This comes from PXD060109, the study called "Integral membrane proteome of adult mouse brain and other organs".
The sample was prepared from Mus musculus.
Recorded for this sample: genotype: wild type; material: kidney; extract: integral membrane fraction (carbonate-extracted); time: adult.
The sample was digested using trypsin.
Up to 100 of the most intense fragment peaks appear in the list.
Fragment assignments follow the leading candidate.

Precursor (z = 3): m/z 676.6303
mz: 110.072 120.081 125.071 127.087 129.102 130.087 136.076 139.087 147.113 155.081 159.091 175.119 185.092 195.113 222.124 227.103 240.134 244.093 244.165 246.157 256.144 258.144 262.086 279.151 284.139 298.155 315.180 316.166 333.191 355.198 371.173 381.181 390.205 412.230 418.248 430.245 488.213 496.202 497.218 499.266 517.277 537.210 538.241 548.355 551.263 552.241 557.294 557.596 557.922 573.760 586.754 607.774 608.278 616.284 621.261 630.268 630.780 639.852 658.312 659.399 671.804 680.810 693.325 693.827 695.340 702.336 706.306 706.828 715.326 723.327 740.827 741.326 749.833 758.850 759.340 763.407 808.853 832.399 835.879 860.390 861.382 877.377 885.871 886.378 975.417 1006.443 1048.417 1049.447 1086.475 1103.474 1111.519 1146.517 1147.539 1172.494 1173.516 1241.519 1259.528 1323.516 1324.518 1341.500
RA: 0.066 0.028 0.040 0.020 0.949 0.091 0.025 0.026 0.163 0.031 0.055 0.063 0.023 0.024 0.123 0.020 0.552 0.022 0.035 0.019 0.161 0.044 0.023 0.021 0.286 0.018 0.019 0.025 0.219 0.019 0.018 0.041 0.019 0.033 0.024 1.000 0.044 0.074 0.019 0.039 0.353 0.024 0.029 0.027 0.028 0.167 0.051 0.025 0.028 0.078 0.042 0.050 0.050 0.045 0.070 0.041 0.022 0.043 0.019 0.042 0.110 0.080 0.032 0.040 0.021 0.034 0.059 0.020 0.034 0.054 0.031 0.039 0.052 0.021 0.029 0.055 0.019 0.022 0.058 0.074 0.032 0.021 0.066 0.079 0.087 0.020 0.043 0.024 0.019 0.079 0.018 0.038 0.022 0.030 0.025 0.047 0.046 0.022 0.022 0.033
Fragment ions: 147.113: y(1) +K, 333.191: y(2) +W, 430.245: y(3) +P, 517.277: y(4) +S, 1048.417: y(8), 885.871: y(15)++, 258.144: b(2) +EK, 355.198: b(3) +P, 680.810: b(12)++, 129.102: y(1)-H2O, 130.087: y(1)-NH3, 315.180: y(2)-H2O, 316.166: y(2)-NH3, 412.230: y(3)-H2O, 499.266: y(4)-H2O, 240.134: b(2)-H2O, 607.774: b(11)-H2O++, 671.804: b(12)-H2O++, 127.087: internal-PG-CO, 155.081: internal-PG, 185.092: internal-SP, 227.103: internal-PE, 244.093: internal-DQ, 256.144: internal-PW-CO, 284.139: internal-PW, 371.173: internal-SPW, 496.202: internal-PGPED, 110.072: immonium H, 159.091: immonium W, 608.278: b(11)-H2O++ isotope, 886.378: y(15)++ isotope
Match: EKPGPEDNLHDQC(triox)SPWK [high, 90%]
Modifications: trioxidation on C13
Calculated monoisotopic mass: 2026.8691 Da
Matched intensity: 64%
Source protein: Folate receptor alpha (Folr1, P35846)
Protein positions: 43-59
Organism: Mus musculus
Order not shown by the fragments: E1-K2, G4-L9, H10-Q12